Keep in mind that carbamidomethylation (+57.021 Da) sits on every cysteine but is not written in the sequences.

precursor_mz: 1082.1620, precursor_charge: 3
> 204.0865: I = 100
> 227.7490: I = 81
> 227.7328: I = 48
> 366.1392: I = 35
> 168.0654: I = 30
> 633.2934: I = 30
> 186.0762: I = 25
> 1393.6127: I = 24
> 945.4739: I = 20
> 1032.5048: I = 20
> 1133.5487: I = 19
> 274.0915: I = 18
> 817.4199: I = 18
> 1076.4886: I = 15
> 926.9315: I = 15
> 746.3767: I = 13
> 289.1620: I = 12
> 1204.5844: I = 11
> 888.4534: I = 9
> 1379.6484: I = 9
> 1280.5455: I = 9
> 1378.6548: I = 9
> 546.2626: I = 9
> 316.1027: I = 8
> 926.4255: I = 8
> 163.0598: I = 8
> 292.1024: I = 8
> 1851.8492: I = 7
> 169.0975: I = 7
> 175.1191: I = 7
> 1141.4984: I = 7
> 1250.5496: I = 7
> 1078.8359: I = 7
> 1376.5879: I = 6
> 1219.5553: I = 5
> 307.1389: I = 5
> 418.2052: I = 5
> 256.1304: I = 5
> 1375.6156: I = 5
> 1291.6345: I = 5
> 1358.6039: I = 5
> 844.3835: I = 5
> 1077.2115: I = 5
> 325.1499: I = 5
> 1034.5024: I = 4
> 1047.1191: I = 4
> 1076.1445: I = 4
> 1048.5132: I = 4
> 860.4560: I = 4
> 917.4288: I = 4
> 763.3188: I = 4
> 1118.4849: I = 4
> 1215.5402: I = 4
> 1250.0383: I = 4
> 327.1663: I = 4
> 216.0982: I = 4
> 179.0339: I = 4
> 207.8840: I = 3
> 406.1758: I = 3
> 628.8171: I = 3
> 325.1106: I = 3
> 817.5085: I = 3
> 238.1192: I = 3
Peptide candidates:
- QSGVANEGTDTGYLPASSMSSATSGAALSQEGGR (high, 99%)
Modifications: none; Share of listed intensity explained: 40%; Bonds covered: 18 of 33; Order not fixed by the main ion series: Q1-S2, G3-T9, D10-Y13, P15-M19
Fragment assignments: y6+ at 633.2934, b14+ at 1393.6127, y10+ at 945.4739, y11+ at 1032.5048, y12+ at 1133.5487, y8+ at 817.4199, p-NH3+++ at 1076.4886, y20++ isotope at 926.9315, y7+ at 746.3767, y3+ at 289.1620, y13+ at 1204.5844, y9+ at 888.4534, y15+ isotope at 1379.6484, b13+ at 1280.5455, y15+ at 1378.6548, y5+ at 546.2626, y20++ at 926.4255, y20+ at 1851.8492, y1+ at 175.1191, b14-NH3+ at 1376.5879, y4+ at 418.2052, internal PAS at 256.1304, b14-H2O+ at 1375.6156, y14+ at 1291.6345, b9+ at 844.3835, p-H2O+++ at 1076.1445, y20-H2O++ at 917.4288, b2+ at 216.0982, internal PAS-H2O at 238.1192

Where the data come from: Proteolysis was carried out with trypsin. Fragmented by HCD.